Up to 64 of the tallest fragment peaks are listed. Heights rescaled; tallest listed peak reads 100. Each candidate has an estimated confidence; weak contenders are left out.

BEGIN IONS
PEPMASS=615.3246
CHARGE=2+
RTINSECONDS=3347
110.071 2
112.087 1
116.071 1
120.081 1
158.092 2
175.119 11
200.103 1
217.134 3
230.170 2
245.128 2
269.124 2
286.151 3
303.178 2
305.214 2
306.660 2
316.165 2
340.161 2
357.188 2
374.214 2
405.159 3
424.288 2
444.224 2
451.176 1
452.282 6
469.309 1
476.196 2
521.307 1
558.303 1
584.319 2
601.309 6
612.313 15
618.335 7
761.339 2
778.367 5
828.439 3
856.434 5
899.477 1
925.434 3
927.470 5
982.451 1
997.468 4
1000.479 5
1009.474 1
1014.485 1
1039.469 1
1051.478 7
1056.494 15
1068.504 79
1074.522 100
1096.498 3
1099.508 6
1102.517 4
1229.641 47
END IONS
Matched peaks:
m/z 175.12: y_1+
m/z 303.18: y_2+
m/z 374.21: y_3+
m/z 618.34: y_5+
m/z 778.37: y_6+
m/z 452.28: b_1+
m/z 612.31: b_2+
m/z 856.43: b_4+
m/z 927.47: b_5+
m/z 158.09: y_1-NH3+
m/z 286.15: y_2-NH3+
m/z 357.19: y_3-NH3+
m/z 601.31: y_5-NH3+
m/z 761.34: y_6-NH3+
m/z 424.29: a_1+
m/z 584.32: a_2+
m/z 828.44: a_4+
m/z 899.48: a_5+
m/z 1229.64: precursor+
m/z 112.09: imm. R-NH3
m/z 120.08: imm. F
m/z 305.21: whole tag
Proposed sequence: (tmtpro)-FC(cam)PFAQR
Confidence: 99%
Runners-up: nothing close
Calculated mass: 1228.6348 Da
Precursor error: -0.1 ppm
Explained intensity: 34%
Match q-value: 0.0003
Source protein: Glutathione S-transferase omega-1 (Gsto1, Q9Z339)

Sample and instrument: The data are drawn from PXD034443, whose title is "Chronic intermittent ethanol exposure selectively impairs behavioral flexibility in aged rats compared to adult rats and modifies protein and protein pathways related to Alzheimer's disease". Species: Rattus norvegicus. The sample: material: hippocampus; time: young adult (8 weeks old at start); tmt mix: ethanol gavage and water gavage rats; fraction: 15. The proteins had been digested by trypsin. The instrument used was Q Exactive HF.